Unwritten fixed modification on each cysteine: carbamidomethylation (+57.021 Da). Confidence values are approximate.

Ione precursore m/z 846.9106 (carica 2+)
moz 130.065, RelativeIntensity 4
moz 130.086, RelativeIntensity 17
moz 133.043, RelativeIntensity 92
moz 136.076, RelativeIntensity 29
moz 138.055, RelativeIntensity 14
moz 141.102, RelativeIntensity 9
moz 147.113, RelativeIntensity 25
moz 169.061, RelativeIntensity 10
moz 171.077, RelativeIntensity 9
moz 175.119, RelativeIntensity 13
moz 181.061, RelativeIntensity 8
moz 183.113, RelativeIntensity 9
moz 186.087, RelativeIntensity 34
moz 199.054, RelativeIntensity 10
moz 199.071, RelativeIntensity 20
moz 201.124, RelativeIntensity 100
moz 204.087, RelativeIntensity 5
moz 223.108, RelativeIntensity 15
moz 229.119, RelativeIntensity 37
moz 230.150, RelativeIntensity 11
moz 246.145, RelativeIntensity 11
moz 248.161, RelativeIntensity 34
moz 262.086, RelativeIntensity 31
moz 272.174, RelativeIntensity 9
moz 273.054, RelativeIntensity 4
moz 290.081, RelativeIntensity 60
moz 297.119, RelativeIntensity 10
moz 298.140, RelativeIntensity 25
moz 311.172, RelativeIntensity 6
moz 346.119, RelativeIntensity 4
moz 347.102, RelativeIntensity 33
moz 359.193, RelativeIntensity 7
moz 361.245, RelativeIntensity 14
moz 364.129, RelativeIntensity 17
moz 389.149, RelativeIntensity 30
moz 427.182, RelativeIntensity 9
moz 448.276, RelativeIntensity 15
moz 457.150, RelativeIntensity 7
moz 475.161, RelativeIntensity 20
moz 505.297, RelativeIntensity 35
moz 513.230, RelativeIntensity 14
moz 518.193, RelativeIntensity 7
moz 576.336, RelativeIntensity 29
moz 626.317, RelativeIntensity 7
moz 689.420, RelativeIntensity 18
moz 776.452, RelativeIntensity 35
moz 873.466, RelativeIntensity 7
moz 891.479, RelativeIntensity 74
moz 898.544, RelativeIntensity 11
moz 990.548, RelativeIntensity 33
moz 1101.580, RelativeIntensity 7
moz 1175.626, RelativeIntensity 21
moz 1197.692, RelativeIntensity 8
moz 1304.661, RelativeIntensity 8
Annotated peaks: y1-NH3 at 130.086, Imm-C(cam) at 133.043, y1 at 147.113, int. GQ at 186.087, a2 at 201.124, b2 at 229.119, y2-H2O at 230.150, y2 at 248.161, int. CE-CO at 262.086, int. CE at 290.081, int. CEG at 347.102, int. GSIT at 359.193, y3 at 361.245, b3 at 389.149, y4 at 448.276, int. CEGQ at 475.161, y5 at 505.297, b4 at 518.193, y6 at 576.336, y7 at 689.420, y8 at 776.452, y9-H2O at 873.466, y9 at 891.479, y10 at 990.548, y11-NH3 at 1101.580, y12 at 1175.626, y13 at 1304.661
Assignment: DICEGQVN[+0.9840]SLAGSITK (99%)
Mods: deamidation on N8; Molecular formula: C69H117N19O28S; Calculated monoisotopic mass: 1691.8036 Da; Explained intensity: 74%; Source protein: Complement C3 (C3, F7BTW7); Position in protein: 1155-1170; Protein's organism: Equus caballus; Measured neutral mass: 1691.807 Da

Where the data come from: This sample is of Equus caballus origin. The study profiles the equine synovial fluid proteome to find protein markers that separate septic from non-septic joint disease, and osteoarthritis from osteochondrosis. Synovial fluid from clinically diagnosed horses and from healthy abattoir joints was compared by label-free quantitative proteomics. The runs here cover the healthy, osteoarthritis and osteochondrosis groups. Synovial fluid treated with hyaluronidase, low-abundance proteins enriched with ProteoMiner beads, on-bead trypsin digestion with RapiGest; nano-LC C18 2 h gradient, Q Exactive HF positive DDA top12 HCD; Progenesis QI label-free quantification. Experimental condition: material: synovial fluid; health: healthy; collection: post mortem, abattoir; extract: ProteoMiner low-abundance protein enrichment, on-bead tryptic digest. Digestion protease: trypsin.